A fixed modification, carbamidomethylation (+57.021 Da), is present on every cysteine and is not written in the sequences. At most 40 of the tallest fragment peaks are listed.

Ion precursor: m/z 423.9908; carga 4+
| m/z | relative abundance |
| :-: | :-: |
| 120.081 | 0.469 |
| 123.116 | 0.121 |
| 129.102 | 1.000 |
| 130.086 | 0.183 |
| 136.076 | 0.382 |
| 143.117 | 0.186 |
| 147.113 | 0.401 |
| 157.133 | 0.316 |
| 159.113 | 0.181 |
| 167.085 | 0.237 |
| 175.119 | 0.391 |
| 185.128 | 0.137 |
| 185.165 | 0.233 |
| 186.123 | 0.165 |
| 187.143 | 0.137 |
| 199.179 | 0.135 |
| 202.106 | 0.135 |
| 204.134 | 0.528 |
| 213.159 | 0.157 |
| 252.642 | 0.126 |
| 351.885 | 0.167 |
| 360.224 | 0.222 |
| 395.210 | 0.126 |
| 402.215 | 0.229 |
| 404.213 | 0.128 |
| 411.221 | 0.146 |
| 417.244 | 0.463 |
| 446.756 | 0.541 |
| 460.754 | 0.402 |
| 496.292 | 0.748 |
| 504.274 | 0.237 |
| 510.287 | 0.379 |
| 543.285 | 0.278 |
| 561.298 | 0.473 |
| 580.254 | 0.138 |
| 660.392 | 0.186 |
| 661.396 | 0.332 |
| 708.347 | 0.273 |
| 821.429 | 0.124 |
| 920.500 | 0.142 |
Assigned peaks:
y1 +K: 147.113
y2 +G: 204.134
y4 +GV: 360.224
y5 +G: 417.244
y6 +S: 504.274
y6(2+): 252.642
y7 +G: 561.298
b4: 580.254
b5 +K: 708.347
b6 +L: 821.429
b6(2+): 411.221
b7 +V: 920.500
b7(2+): 460.754
b8(2+) +V: 510.287
y1-H2O: 129.102
y1-NH3: 130.086
y2-H2O: 186.123
y7-H2O: 543.285
b6-H2O(2+): 402.215
internal-LV-CO: 185.165
internal-LV: 213.159
imm(Y): 136.076
Peptide call: MREYKLVVLGSGGVGK
Estimated confidence: secure
Modified residues: none
Formula: C75H129N21O21S
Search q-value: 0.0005
Observed mass: 1691.934 Da
Order not fixed by the main ion series: M1-Y4, G13-V14

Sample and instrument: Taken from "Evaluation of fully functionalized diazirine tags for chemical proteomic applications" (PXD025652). Taxonomy: Homo sapiens. Enzymatic digestion was performed using trypsin. Recorded with HCD fragmentation (instrument: Orbitrap Fusion Lumos).